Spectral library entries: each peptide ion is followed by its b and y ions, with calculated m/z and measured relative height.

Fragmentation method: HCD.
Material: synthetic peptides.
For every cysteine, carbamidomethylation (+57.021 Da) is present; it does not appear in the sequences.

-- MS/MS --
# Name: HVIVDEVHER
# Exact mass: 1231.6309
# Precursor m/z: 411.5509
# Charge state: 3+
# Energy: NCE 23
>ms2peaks
175.119  10 y1
221.114  45 y3^2+
237.135  64 b2
270.648  47 y4^2+
304.162  26 y2
335.169  20 y5^2+
350.219  17 b3
392.683  13 y6^2+
441.220  100 y3
442.217  32 y7^2+
449.287  12 b4
465.246  15 b8^2+
498.759  89 y8^2+
529.767  6 b9^2+
540.289  26 y4
548.293  40 y9^2+
564.314  45 b5
669.331  11 y5
693.357  74 b6
784.358  44 y6
792.425  15 b7
883.427  24 y7

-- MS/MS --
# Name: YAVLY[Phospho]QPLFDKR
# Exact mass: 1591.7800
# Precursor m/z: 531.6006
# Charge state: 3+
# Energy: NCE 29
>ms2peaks
175.119  8 y1
235.108  66 b2
283.158  1 y4^2+
303.214  50 y2
334.176  11 b3
388.227  7 y6^2+
418.241  13 y3
452.256  2 y7^2+
565.309  26 y4
573.771  39 y8^2+
630.313  94 y9^2+
678.393  8 y5
679.847  93 y10^2+
690.290  1 b5
715.366  42 y11^2+
775.446  100 y6
818.348  8 b6
903.505  21 y7
1146.534  28 y8
1259.618  5 y9

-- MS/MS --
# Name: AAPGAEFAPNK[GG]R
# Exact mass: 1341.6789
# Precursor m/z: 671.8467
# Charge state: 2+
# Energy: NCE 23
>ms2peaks
368.193  2 b5
497.235  2 b6
600.810  100 y10^2+
628.353  9 y4
636.328  2 y11^2+
644.304  2 b7
699.390  5 y5
715.341  4 b8
846.458  5 y6
975.501  3 y7
1103.559  1 y9
1200.612  1 y10